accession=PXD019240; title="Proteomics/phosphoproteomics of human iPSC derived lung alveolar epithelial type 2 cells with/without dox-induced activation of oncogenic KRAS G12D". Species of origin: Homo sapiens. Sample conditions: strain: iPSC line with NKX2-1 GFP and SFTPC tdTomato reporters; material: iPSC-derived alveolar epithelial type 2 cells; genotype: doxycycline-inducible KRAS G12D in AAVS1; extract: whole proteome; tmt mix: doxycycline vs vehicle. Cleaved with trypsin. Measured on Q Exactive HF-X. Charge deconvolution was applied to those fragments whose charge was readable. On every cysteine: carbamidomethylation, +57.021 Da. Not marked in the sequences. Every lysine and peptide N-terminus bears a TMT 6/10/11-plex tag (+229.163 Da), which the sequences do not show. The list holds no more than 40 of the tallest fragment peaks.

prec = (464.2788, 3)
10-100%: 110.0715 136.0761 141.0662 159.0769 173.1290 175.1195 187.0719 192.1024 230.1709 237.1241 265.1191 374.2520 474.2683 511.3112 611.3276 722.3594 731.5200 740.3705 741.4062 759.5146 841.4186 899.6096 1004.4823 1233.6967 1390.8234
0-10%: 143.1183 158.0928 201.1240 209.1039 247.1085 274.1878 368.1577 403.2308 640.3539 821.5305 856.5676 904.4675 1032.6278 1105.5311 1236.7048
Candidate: AKYPNSPR - 95%
PTMs: only the fixed ones; Chemical formula: C57[13C]8H105N15[15N]2O16; Monoisotopic mass: 1389.8134 Da; Precursor mass error: +0.8 ppm; Bonds covered: 4 of 7; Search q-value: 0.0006; From protein: Beta-1,4-glucuronyltransferase 1 (B4GAT1, O43505); Residues: 406-413; Protein's organism: Homo sapiens; Observed mass: 1389.815 Da
Peak labels: 136.0761 imm. Y, 158.0928 y1-NH3, 175.1195 y1, 230.1709 intact tag, 237.1241 y4 2+, 821.5305 b3, 1032.6278 b5, 1390.8234 p